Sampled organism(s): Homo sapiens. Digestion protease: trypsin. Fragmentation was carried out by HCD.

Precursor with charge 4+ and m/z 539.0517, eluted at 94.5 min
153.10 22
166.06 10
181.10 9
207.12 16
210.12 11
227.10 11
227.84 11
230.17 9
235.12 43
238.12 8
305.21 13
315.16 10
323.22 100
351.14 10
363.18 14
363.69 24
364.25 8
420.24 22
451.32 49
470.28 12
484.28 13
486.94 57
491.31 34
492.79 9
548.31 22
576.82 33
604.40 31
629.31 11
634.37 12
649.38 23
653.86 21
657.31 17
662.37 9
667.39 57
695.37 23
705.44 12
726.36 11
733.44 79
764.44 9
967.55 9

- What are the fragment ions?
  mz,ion
451.32,y1
667.39,y3
764.44,y4
491.31,b2
604.40,b3
733.44,b4
967.55,b6
484.28,b6++
548.31,b7++
576.82,b8++
653.86,b10++
695.37,b11++
649.38,y3-H2O
705.44,a4
153.10,int(T[Dehydrated]P-CO)
181.10,int(T[Dehydrated]P)
207.12,int(PH-CO)
227.10,int(EP)
235.12,int(PH)
238.12,int(PGT[Dehydrated])
363.18,int(PHQ)
305.21,intact tag

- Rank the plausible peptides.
  #1 [TMTpro]-VSLEPHQGPGT[Dehydrated]PESK[TMTpro] [good, 90%]

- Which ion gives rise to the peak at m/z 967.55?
  At m/z 967.55 the ion is b6, which denotes the first 6 residues (VSLEPH), charge 1+.

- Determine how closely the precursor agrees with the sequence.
  The calculated m/z equals 539.0516; accordingly, the error equals +0.2 ppm.